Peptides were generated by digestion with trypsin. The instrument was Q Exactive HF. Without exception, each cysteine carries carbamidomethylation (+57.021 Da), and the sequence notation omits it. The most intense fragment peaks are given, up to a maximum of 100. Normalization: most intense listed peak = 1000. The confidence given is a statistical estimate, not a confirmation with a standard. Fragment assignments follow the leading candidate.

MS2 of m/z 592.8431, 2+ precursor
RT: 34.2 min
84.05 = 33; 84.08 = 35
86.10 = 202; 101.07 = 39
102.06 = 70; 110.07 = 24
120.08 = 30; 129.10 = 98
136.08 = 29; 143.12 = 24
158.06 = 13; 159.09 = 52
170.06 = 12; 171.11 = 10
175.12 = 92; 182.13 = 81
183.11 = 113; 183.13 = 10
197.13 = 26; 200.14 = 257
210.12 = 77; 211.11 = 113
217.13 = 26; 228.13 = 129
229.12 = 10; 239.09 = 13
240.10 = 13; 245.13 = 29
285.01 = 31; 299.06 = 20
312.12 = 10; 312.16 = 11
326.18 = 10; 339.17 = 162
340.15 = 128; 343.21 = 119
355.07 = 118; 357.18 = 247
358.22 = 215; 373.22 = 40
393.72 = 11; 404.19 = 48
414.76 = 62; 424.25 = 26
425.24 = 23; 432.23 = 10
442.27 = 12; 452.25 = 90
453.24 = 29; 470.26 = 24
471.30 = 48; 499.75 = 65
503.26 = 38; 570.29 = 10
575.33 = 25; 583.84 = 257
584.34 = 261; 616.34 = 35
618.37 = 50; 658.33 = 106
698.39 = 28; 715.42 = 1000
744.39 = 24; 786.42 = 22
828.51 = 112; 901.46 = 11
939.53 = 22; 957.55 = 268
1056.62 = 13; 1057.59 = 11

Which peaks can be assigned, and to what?
175.12 [y(1)+], 343.21 [y(3)+], 471.30 [y(4)+], 618.37 [y(5)+], 715.42 [y(6)+], 358.22 [y(6)++], 828.51 [y(7)+], 414.76 [y(7)++], 957.55 [y(8)+], 1056.62 [y(9)+], 228.13 [b(2)+], 357.18 [b(3)+], 470.26 [b(4)+], 939.53 [b(8)+], 326.18 [y(3)-NH3+], 698.39 [y(6)-NH3+], 210.12 [b(2)-H2O+], 211.11 [b(2)-NH3+], 339.17 [b(3)-H2O+], 340.15 [b(3)-NH3+], 452.25 [b(4)-H2O+], 101.07 [a(1)+], 200.14 [a(2)+], 442.27 [a(4)+], 583.84 [parent-H2O++], 217.13 [PF-CO internal], 229.12 [VE internal], 245.13 [PF internal], 373.22 [PFK internal], 84.05 [imm E-H2O], 84.08 [imm K-NH3], 86.10 [imm L/I], 102.06 [imm E], 120.08 [imm F], 584.34 [parent-H2O++ M+1]

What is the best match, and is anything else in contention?
QVEIPFKPAR
Certainty: 0.99

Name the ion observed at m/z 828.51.
Ion: y(7)+. m/z: 828.51. Corresponds to the last 7 residues (IPFKPAR), charge 1+.

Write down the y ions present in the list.
y1, y3, y4, y5, y6, y7, y8 and y9.

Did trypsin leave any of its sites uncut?
None.

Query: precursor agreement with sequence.
Calculated m/z 592.8429 implies an error of +0.3 ppm.